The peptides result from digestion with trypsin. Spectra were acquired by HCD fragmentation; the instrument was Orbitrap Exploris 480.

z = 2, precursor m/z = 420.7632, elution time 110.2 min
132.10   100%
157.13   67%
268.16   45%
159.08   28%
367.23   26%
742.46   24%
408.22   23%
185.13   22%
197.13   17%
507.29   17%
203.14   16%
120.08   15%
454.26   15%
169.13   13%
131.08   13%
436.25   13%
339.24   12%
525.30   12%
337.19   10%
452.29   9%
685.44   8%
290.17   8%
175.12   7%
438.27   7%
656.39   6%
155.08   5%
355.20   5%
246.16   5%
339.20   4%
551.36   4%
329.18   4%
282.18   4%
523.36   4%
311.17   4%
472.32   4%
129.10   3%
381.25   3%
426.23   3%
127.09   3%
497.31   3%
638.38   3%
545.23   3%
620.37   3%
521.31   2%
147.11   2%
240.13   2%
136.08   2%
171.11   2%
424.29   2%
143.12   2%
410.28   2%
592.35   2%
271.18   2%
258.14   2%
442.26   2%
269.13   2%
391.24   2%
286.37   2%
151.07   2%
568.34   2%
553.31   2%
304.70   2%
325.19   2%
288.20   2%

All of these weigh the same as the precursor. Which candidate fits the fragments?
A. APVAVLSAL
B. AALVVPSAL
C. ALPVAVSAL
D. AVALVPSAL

The answer is ALPVAVSAL, option C.

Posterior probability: 99%
Labelled peaks:
- y_1, 132.10
- y_2, 203.14
- y_3, 290.17
- y_7, 656.39
- b_2, 185.13
- b_3, 282.18
- b_4, 381.25
- b_5, 452.29
- b_6, 551.36
- b_7, 638.38
- y_5-H2O, 442.26
- b_7-H2O, 620.37
- a_2, 157.13
- a_5, 424.29
- a_6, 523.36
- AVS-H2O internal, 240.13
- AVS internal, 258.14
- PVA internal, 268.16
- AVSA internal, 329.18
- PVAV internal, 367.23
- PVAVS internal, 454.26
- PVAVSA internal, 525.30